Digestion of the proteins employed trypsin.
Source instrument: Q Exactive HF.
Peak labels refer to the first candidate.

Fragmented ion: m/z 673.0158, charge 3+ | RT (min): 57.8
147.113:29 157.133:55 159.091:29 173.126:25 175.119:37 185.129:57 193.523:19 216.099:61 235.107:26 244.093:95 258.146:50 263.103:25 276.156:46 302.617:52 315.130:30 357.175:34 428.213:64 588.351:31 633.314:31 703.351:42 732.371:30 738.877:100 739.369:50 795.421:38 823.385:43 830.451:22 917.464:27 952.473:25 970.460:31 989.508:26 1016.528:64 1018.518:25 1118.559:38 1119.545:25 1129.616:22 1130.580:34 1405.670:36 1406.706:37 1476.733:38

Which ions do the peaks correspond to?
{"y1 +K": 147.113, "y2 +E": 276.156, "y5 +ELD": 633.314, "y6 +V": 732.371, "y8 +EK": 989.508, "y9 +E": 1118.559, "y12 2+ +SSL": 703.351, "y13 +A": 1476.733, "y13 2+": 738.877, "y14 2+ +L": 795.421, "y17 2+ +ANE": 952.473, "b2 +IA": 185.129, "b4 +NE": 428.213, "y2-H2O": 258.146, "a2": 157.133, "int. NE-CO": 216.099, "int. NE": 244.093, "int. ANE": 315.130, "int. NEL": 357.175}

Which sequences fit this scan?
IANELASSLEEKVELDEK
Confidence in the match: almost certain, 99%

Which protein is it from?
Glutathione S-transferase omega-like 2 (ASPBRDRAFT_59296, A0A1L9U5A7), residues 331 to 348.